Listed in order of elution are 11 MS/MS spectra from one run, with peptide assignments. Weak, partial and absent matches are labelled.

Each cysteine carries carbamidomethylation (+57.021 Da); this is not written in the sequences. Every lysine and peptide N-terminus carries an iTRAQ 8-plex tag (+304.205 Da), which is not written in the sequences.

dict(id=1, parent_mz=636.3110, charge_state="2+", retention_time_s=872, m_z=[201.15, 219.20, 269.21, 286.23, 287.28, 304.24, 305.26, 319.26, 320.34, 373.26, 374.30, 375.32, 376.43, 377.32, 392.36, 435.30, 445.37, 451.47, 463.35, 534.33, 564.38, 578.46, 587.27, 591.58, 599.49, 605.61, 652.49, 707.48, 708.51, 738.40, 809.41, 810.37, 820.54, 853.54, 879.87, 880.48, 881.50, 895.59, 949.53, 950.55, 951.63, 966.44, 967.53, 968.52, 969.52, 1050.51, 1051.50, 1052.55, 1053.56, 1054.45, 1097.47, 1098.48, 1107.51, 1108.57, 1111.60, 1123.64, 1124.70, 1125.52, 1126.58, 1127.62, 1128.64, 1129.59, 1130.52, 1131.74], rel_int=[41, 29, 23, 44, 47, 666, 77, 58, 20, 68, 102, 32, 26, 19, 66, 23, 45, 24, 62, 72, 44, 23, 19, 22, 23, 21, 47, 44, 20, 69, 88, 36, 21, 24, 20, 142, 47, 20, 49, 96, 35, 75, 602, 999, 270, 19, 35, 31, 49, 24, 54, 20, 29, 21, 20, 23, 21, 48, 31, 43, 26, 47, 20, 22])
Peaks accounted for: [(304.24, "y2"), (319.26, "y4++"), (738.40, "y5"), (809.41, "y6"), (880.48, "y7"), (392.36, "b1"), (463.35, "b2"), (534.33, "b3"), (853.54, "b5"), (968.52, "b6"), (286.23, "y2-H2O"), (287.28, "y2-NH3"), (445.37, "b2-H2O"), (950.55, "b6-H2O"), (435.30, "a2"), (810.37, "y6 iso1"), (881.50, "y7 iso1"), (951.63, "b6-H2O iso1"), (969.52, "b6 iso1")]
Proposed peptide: SAATW[+31.9898]DER
Certainty: medium

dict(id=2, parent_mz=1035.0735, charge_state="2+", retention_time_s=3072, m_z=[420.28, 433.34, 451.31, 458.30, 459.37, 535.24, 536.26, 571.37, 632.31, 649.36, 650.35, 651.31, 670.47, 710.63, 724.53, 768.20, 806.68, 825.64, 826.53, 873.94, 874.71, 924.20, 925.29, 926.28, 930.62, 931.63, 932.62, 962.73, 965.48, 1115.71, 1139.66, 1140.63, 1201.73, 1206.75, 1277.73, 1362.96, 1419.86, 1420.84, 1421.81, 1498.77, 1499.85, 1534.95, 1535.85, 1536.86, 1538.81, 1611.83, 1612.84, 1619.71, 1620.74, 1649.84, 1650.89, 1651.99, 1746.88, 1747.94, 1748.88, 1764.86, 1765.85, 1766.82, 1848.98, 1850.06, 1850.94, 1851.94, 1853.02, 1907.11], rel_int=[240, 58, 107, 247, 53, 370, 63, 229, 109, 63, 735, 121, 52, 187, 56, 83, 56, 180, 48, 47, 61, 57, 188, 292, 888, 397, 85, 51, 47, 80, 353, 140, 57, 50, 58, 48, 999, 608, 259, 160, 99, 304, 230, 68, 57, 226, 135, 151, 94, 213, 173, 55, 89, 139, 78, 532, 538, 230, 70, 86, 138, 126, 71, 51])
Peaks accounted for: [(458.30, "y4"), (571.37, "y5"), (670.47, "y6"), (930.62, "y8"), (1362.96, "y9"), (1419.86, "y10"), (710.63, "y10++"), (1534.95, "y11"), (768.20, "y11++"), (1649.84, "y12"), (825.64, "y12++"), (420.28, "b1"), (535.24, "b2"), (650.35, "b3"), (1139.66, "b5"), (1498.77, "b8"), (1611.83, "b9"), (806.68, "b9++"), (632.31, "b3-H2O"), (459.37, "y4 iso1"), (536.26, "b2 iso1"), (651.31, "b3 iso1"), (931.63, "y8 iso1"), (1140.63, "b5 iso1"), (1420.84, "y10 iso1"), (1499.85, "b8 iso1"), (1535.85, "y11 iso1"), (1612.84, "b9 iso1"), (1650.89, "y12 iso1")]
Proposed peptide: DDN[+0.9840]GKPYVLPSVR
Certainty: high
Monoisotopic mass: 2068.1414 Da | Order not shown by the fragments: P6-Y7, P10-R13

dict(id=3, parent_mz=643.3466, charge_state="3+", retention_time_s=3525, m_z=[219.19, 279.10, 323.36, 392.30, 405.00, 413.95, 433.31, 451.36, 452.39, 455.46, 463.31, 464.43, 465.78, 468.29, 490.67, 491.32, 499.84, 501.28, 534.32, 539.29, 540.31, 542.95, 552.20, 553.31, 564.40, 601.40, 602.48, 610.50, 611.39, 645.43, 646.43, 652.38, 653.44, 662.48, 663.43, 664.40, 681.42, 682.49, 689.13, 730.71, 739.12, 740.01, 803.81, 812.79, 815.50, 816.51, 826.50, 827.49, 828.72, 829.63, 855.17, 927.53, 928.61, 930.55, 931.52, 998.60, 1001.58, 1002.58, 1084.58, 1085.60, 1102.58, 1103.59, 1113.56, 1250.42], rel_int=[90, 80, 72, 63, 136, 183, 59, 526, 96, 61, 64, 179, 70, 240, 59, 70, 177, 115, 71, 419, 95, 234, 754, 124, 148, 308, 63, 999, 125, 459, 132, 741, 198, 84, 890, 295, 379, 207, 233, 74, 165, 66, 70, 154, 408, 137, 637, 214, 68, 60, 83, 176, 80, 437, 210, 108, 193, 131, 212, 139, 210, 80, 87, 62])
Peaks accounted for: [(451.36, "y1"), (663.43, "y3"), (826.50, "y4"), (413.95, "y4++"), (927.53, "y5"), (464.43, "y5++"), (998.60, "y6"), (499.84, "y6++"), (1113.56, "y7"), (468.29, "b1"), (539.29, "b2"), (652.38, "b3"), (815.50, "b4"), (930.55, "b5"), (465.78, "b5++"), (1001.58, "b6"), (501.28, "b6++"), (1102.58, "b7"), (552.20, "b7++"), (689.13, "b9++"), (433.31, "y1-H2O"), (534.32, "y2-H2O"), (645.43, "y3-H2O"), (455.46, "y5-H2O++"), (1084.58, "b7-H2O"), (542.95, "b7-H2O++"), (452.39, "y1 iso1"), (540.31, "b2 iso1"), (653.44, "b3 iso1"), (664.40, "y3 iso1"), (816.51, "b4 iso1"), (827.49, "y4 iso1"), (928.61, "y5 iso1"), (931.52, "b5 iso1"), (1002.58, "b6 iso1"), (1085.60, "b7-H2O iso1"), (1103.59, "b7 iso1")]
Proposed peptide: YALYDATYE[-18.0106]TK
Certainty: low
Not ruled out: YALYDATYET[-18.0106]K, very low; YALYDAT[-18.0106]YETK, very low
Positional isomers that this scan does not fully resolve.

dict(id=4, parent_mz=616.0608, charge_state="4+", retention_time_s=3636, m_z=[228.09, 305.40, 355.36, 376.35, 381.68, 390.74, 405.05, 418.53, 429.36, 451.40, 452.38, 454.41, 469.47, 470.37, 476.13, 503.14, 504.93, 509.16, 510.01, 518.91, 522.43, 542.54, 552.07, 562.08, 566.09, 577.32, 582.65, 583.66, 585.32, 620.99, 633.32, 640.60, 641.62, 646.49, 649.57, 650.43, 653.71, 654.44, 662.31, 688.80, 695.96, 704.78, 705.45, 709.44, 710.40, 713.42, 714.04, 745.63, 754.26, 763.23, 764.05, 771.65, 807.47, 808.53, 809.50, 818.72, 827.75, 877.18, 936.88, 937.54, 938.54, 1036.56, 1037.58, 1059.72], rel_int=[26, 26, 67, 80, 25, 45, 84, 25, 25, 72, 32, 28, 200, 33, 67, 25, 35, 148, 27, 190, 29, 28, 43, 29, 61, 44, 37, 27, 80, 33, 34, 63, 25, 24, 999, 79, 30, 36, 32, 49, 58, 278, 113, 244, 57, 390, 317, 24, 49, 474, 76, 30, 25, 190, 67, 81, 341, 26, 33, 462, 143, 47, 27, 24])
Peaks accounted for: [(454.41, "y4"), (654.44, "y6"), (620.99, "y11++"), (649.57, "y12++"), (713.42, "y13++"), (763.23, "y14++"), (509.16, "y14+++"), (827.75, "y15++"), (877.18, "y16++"), (376.35, "b1"), (709.44, "b3"), (808.53, "b4"), (405.05, "b4++"), (937.54, "b5"), (469.47, "b5++"), (1036.56, "b6"), (518.91, "b6++"), (818.72, "y15-H2O++"), (704.78, "y13-H2O++ or y13-NH3++"), (710.40, "b3 iso1"), (809.50, "b4 iso1"), (938.54, "b5 iso1"), (1037.58, "b6 iso1")]
Proposed peptide: AW[+31.9898]DVEVQGSEQELSLHAAR
Certainty: fairly high
Monoisotopic mass: 2460.2188 Da | Protein: Aldehyde dehydrogenase family 16 member A1 (Aldh16a1, Q3T1L0) | Protein positions: 774-792 | Order not shown by the fragments: W2-D3, S9-L13, S14-L15, H16-R19

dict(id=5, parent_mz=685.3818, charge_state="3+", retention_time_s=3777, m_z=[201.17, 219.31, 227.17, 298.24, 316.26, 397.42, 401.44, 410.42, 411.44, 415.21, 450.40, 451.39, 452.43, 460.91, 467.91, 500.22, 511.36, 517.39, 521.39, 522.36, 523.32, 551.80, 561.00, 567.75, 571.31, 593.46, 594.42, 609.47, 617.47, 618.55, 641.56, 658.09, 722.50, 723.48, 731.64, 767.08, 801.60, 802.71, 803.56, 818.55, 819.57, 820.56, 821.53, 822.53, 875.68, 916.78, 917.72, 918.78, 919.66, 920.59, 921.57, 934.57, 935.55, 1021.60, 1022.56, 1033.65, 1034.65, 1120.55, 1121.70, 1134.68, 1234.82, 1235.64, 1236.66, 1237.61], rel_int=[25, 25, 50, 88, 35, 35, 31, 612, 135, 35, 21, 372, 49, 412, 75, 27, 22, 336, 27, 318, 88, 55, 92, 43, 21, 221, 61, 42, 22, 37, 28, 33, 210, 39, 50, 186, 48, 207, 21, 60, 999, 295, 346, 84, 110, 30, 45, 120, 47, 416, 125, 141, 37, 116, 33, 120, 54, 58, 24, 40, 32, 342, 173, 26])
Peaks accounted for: [(451.39, "y1"), (522.36, "y2"), (593.46, "y3"), (819.57, "y5"), (410.42, "y5++"), (934.57, "y6"), (467.91, "y6++"), (1021.60, "y7"), (511.36, "y7++"), (1134.68, "y8"), (617.47, "y9++"), (594.42, "b2"), (821.53, "b4"), (920.59, "b5"), (460.91, "b5++"), (1033.65, "b6"), (517.39, "b6++"), (1120.55, "b7"), (561.00, "b7++"), (1235.64, "b8"), (618.55, "b8++"), (802.71, "b12++"), (801.60, "y5-H2O"), (452.43, "y1 iso1"), (820.56, "y5 iso1"), (822.53, "b4 iso1"), (921.57, "b5 iso1"), (935.55, "y6 iso1"), (1022.56, "y7 iso1"), (1034.65, "b6 iso1"), (1121.70, "b7 iso1"), (1236.66, "b8 iso1")]
Proposed peptide: W[+31.9898]AQVVLSDPEAAK
Certainty: fairly high
Monoisotopic mass: 2053.1305 Da | Protein: Glucosylceramidase (Gba1, B2RYC9) | Protein positions: 309-321 | Order not shown by the fragments: W1-A2, Q3-V4, P9-E10

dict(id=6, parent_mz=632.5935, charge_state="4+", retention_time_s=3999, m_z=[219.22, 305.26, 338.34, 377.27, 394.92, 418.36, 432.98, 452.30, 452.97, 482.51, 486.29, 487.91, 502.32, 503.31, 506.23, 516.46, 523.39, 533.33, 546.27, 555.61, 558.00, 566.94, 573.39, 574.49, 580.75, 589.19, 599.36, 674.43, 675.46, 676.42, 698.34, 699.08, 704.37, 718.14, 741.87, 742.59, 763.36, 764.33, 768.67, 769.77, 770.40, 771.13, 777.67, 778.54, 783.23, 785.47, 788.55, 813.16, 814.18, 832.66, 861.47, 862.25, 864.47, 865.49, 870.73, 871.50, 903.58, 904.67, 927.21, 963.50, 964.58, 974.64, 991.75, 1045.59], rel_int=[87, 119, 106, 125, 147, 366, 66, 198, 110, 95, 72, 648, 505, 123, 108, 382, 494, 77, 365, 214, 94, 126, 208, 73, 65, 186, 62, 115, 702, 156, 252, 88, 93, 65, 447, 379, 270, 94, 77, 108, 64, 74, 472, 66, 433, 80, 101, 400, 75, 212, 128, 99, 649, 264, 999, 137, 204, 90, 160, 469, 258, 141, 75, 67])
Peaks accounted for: [(377.27, "y2"), (506.23, "y3"), (763.36, "y5"), (864.47, "y6"), (432.98, "y6++"), (963.50, "y7"), (482.51, "y7++"), (741.87, "y9++"), (777.67, "y10++"), (813.16, "y11++"), (870.73, "y12++"), (580.75, "y12+++"), (927.21, "y13++"), (991.75, "y14++"), (704.37, "y15+++"), (418.36, "b1"), (546.27, "b2"), (675.46, "b3"), (788.55, "b4"), (394.92, "b4++"), (903.58, "b5"), (974.64, "b6"), (1045.59, "b7"), (566.94, "b8++"), (783.23, "b9++"), (832.66, "b10++"), (768.67, "y10-H2O++"), (861.47, "y12-H2O++"), (558.00, "b8-H2O++"), (698.34, "y8++ or y15-H2O+++"), (676.42, "b3 iso1"), (764.33, "y5 iso1"), (865.49, "y6 iso1"), (904.67, "b5 iso1"), (964.58, "y7 iso1")]
Proposed peptide: LQELDAASKVTEQEW[+15.9949]R
Certainty: medium

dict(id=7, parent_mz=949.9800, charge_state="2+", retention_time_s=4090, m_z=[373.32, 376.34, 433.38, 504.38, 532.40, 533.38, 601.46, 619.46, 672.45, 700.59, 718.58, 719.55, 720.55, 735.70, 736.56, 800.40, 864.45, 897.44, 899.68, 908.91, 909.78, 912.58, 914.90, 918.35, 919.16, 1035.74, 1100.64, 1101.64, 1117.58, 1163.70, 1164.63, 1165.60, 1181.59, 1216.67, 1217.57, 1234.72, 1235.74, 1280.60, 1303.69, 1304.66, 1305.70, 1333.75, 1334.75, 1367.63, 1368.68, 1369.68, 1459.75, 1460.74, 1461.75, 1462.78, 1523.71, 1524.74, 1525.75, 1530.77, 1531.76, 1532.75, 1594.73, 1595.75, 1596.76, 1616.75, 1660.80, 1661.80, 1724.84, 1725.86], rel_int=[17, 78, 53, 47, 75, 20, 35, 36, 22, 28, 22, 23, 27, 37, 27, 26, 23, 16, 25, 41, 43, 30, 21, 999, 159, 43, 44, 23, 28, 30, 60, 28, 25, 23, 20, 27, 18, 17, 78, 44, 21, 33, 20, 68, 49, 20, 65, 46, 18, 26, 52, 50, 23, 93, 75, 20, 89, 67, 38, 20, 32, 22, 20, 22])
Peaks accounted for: [(864.45, "y7"), (1181.59, "y9"), (1367.63, "y11"), (1523.71, "y13"), (376.34, "b1"), (433.38, "b2"), (532.40, "b3"), (619.46, "b4"), (718.58, "b5"), (1035.74, "b7"), (1234.72, "b9"), (1333.75, "b10"), (1462.78, "b11"), (1724.84, "b13"), (1164.63, "y9-NH3"), (601.46, "b4-H2O"), (700.59, "b5-H2O"), (918.35, "b6-H2O"), (1216.67, "b9-H2O"), (504.38, "a3"), (533.38, "b3 iso1"), (919.16, "b6-H2O iso1"), (1165.60, "y9-NH3 iso1"), (1235.74, "b9 iso1"), (1334.75, "b10 iso1"), (1368.68, "y11 iso1"), (1524.74, "y13 iso1"), (1725.86, "b13 iso1")]
Proposed peptide: AGVSVW[+31.9898]VQAVEM[+15.9949]DR
Certainty: fairly high
Monoisotopic mass: 1897.9511 Da | Protein: StAR-related lipid transfer domain containing 10 (Stard10, Q5BJN1) | Protein positions: 125-138 | Order not shown by the fragments: W6-V7, Q8-A9, M12-D13

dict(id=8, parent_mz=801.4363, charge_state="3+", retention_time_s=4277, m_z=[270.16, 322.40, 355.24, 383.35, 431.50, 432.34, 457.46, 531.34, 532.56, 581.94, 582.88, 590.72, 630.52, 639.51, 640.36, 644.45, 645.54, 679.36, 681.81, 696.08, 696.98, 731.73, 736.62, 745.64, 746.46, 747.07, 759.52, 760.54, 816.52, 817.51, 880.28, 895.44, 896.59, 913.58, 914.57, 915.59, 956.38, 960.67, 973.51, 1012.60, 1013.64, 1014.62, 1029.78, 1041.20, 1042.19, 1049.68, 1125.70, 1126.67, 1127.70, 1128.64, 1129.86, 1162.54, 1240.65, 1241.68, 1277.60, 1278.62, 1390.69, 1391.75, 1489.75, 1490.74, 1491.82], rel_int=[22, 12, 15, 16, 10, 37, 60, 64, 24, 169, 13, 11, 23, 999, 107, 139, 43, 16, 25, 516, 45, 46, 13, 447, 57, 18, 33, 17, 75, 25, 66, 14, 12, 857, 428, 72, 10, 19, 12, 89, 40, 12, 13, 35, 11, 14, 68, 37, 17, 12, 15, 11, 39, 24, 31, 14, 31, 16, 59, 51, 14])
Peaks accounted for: [(432.34, "y4"), (531.34, "y5"), (644.45, "y6"), (759.52, "y7"), (816.52, "y8"), (913.58, "y9"), (457.46, "y9++"), (1012.60, "y10"), (1125.70, "y11"), (1240.65, "y12"), (581.94, "b7++"), (1277.60, "b8"), (639.51, "b8++"), (1390.69, "b9"), (696.08, "b9++"), (1489.75, "b10"), (745.64, "b10++"), (880.28, "b13++"), (645.54, "y6 iso1"), (760.54, "y7 iso1"), (817.51, "y8 iso1"), (914.57, "y9 iso1"), (1013.64, "y10 iso1"), (1126.67, "y11 iso1"), (1241.68, "y12 iso1"), (1278.62, "b8 iso1"), (1391.75, "b9 iso1"), (1490.74, "b10 iso1")]
Proposed peptide: W[+31.9898]RPIASDDIVPGDIVSIGR
Certainty: medium

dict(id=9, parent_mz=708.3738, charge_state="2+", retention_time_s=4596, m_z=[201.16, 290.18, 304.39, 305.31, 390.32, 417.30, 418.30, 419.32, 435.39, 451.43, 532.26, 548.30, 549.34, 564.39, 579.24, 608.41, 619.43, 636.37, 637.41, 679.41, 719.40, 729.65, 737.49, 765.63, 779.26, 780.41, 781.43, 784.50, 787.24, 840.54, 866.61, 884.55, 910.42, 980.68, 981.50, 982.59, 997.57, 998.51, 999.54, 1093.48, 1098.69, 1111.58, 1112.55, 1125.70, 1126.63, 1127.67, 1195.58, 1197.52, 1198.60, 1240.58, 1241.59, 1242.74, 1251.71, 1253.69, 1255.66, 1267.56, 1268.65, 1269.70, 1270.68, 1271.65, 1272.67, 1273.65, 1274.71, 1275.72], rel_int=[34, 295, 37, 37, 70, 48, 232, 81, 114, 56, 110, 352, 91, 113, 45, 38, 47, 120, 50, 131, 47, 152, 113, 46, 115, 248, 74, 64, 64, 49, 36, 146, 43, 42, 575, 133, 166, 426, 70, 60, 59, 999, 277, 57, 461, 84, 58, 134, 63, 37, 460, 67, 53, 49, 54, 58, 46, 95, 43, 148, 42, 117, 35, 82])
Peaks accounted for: [(290.18, "y2"), (532.26, "y4"), (679.41, "y5"), (780.41, "y6"), (998.51, "y7"), (418.30, "b1"), (636.37, "b2"), (737.49, "b3"), (884.55, "b4"), (997.57, "b5"), (1126.63, "b6"), (1241.59, "b7"), (719.40, "b3-H2O"), (866.61, "b4-H2O"), (390.32, "a1"), (608.41, "a2"), (1098.69, "a6"), (637.41, "b2 iso1"), (781.43, "y6 iso1"), (999.54, "y7 iso1"), (1127.67, "b6 iso1"), (1242.74, "b7 iso1")]
Proposed peptide: LW[+31.9898]TFLEDR
Certainty: fairly high
Monoisotopic mass: 1414.7399 Da | Protein: Actin-histidine N-methyltransferase (Setd3, G3V6U9) | Protein positions: 426-433 | Order not shown by the fragments: none

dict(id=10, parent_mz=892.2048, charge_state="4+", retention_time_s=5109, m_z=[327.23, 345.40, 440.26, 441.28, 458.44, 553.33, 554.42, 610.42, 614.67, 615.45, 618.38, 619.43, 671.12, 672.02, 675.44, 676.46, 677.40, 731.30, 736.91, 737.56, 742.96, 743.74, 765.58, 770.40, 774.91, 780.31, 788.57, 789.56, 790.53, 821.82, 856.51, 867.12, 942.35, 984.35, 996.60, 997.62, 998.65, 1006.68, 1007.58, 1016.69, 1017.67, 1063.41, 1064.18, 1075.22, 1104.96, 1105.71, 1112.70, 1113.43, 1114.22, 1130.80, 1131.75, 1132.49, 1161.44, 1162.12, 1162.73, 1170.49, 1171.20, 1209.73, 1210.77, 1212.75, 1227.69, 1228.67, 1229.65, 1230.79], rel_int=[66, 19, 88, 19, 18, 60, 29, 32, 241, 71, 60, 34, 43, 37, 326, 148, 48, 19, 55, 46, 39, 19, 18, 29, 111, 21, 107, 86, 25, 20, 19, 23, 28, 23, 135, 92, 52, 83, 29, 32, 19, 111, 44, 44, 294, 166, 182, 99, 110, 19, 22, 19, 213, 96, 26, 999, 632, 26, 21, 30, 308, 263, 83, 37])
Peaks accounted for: [(618.38, "y5"), (675.44, "y6"), (788.57, "y7"), (1016.69, "y9"), (1227.69, "y11"), (614.67, "y11++"), (1006.68, "b16++"), (1063.41, "b17++"), (327.23, "y3-H2O"), (440.26, "y4-H2O"), (1112.70, "y10-H2O"), (1104.96, "b18-H2O++ or b18-NH3++"), (1113.43, "b18++ or y10-NH3"), (1170.49, "b8 or b19++"), (441.28, "y4-H2O iso1"), (676.46, "y6 iso1"), (1017.67, "y9 iso1"), (1228.67, "y11 iso1")]
Proposed peptide: GYW[+31.9898]AGLDASAQTTSHELTIPNDLIGCIIGR
Certainty: medium

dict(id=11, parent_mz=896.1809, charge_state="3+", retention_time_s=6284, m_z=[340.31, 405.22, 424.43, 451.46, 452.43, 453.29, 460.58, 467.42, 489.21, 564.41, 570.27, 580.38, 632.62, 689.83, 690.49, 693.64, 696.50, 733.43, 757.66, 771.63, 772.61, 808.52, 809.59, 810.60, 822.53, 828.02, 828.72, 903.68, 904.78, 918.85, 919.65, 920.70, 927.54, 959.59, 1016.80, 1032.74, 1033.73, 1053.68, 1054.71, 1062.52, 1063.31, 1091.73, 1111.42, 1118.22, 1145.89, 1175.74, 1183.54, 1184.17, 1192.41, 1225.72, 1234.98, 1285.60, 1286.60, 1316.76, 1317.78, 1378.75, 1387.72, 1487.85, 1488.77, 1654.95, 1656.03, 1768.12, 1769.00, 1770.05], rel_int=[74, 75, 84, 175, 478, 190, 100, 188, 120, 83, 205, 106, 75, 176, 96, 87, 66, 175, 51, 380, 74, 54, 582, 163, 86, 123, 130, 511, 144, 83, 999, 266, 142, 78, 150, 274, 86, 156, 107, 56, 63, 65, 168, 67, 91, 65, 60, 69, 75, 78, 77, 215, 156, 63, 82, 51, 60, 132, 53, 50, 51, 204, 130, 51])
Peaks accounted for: no ion series assigned
Proposed peptide: unknown

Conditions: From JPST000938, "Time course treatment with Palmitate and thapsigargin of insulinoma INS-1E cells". Sample species: Rattus rattus. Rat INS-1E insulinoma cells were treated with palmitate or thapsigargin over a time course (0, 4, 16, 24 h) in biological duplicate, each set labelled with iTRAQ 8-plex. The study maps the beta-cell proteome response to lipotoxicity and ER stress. Sample details: material: INS-1E insulinoma cells; strain: INS-1E. The proteins underwent trypsin digestion. Data were collected with CID fragmentation on LTQ Orbitrap Velos. Fragment tolerance: 0.5 m/z.